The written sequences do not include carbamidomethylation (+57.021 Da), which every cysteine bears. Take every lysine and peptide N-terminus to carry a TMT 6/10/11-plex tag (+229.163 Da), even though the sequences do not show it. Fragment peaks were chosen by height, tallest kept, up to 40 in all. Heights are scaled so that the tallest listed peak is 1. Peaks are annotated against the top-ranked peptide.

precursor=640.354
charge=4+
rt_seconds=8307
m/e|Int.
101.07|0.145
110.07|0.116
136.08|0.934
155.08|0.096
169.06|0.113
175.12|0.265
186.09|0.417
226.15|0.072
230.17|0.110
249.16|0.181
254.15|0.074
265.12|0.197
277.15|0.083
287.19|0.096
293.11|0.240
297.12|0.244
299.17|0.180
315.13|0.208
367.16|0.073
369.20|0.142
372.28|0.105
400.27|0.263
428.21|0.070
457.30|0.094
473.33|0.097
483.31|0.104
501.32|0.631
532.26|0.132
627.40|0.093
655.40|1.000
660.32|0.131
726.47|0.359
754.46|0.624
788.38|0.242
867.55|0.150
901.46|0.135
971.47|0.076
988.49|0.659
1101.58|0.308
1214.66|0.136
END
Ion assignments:
- b5, 655.40
- imm. Y, 136.08
- y8, 988.49
- b3, 501.32
- b6, 754.46
- int. GQ, 186.09
- a6, 726.47
- y9, 1101.58
- y1, 175.12
- b2, 400.27
- int. EGQ-H2O, 297.12
- y6, 788.38
- int. YE, 293.11
- int. EGQ, 315.13
- int. YE-CO, 265.12
- int. IY-CO, 249.16
- int. GQL, 299.17
- b7, 867.55
- imm. Q, 101.07
- y3, 369.20
- y10, 1214.66
- y7, 901.46
- y4, 532.26
- y5, 660.32
- imm. H, 110.07
- cleaved tag, 230.17
- a2, 372.28
- b3-H2O, 483.31
- a3, 473.33
- b1, 287.19
- int. PG, 155.08
- a5, 627.40
- int. IY, 277.15
- y8-NH3, 971.47
- int. PGV, 254.15
- int. EGQL, 428.21
Sequences that fit:
1. GLTPGVIYEGQLISIQQYGHR (99%)
Elemental formula: C113[13C]4H185N30[15N]O33
Explained intensity: 96%
Bond coverage: 15 of 20
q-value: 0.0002
Protein's organism: Mus musculus
Neutral mass: 2557.387 Da
Order not fixed by the main ion series: P4-G5, Y8-Q11, G19-H20

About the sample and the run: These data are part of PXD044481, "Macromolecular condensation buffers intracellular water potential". Biological source: Mus musculus. Sample details: material: primary lung fibroblasts; tmt channels: control, hypoosmotic, hyperosmotic, low temperature, high temperature (duplicates) mixed in one run. The protease here was trypsin. MS instrument: Q Exactive | fragmentation: HCD.